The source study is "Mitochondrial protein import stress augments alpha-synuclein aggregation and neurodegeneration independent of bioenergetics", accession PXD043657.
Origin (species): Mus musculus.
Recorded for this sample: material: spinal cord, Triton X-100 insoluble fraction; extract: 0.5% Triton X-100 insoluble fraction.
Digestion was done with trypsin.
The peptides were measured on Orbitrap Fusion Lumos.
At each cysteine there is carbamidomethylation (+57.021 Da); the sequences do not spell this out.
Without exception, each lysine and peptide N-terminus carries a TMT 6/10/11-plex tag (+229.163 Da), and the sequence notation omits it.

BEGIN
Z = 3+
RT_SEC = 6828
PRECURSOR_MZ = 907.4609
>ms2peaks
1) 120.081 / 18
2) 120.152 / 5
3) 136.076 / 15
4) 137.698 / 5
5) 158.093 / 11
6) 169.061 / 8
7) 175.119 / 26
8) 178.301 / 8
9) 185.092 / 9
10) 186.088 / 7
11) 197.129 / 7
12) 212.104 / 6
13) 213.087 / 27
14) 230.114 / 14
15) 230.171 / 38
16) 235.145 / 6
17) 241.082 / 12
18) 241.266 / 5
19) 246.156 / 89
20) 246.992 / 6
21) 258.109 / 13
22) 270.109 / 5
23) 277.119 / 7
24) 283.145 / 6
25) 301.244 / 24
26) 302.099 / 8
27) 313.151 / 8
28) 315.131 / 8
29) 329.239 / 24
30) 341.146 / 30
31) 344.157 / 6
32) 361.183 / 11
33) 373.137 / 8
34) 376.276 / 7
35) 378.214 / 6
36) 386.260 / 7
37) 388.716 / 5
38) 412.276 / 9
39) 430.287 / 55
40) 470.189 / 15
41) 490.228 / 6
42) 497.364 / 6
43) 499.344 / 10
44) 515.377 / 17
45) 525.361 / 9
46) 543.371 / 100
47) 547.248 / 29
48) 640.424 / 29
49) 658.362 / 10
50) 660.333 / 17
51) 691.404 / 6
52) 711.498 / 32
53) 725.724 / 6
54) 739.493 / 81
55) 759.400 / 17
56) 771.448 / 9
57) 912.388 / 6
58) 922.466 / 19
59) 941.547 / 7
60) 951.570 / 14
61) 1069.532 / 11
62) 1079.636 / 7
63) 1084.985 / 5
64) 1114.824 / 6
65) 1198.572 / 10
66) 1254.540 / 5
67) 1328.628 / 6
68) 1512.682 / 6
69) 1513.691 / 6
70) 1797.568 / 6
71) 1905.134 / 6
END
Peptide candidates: {"VTLPVPDQEGQEEFYVLGEDAR": 0.99}
Modified residues: only the fixed ones
Precursor error: +2.4 ppm
Cleavages seen: 17 of 21
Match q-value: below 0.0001
Taxon: Mus musculus
Observed mass: 2719.361 Da
Interpreted peaks: [(120.08, "immonium F"), (136.08, "immonium Y"), (158.09, "y1-NH3"), (175.12, "y1"), (185.09, "PD-CO internal"), (186.09, "GQ internal"), (197.13, "PV internal"), (213.09, "PD internal"), (230.11, "QE-CO internal"), (230.17, "whole tag"), (246.16, "y2"), (258.11, "QE internal"), (277.12, "EF internal"), (301.24, "a1"), (302.10, "GED internal"), (315.13, "QEG internal"), (329.24, "b1"), (341.15, "PDQ internal"), (344.16, "y3-NH3"), (361.18, "y3"), (373.14, "DQE internal"), (412.28, "b2-H2O"), (430.29, "b2"), (470.19, "PDQE internal"), (490.23, "y4"), (515.38, "a3"), (525.36, "b3-H2O"), (543.37, "b3"), (547.25, "y5"), (640.42, "b4"), (660.33, "y6"), (711.50, "a5"), (739.49, "b5"), (759.40, "y7"), (922.47, "y8"), (951.57, "b7"), (1069.53, "y9"), (1079.64, "b8"), (1198.57, "y10")]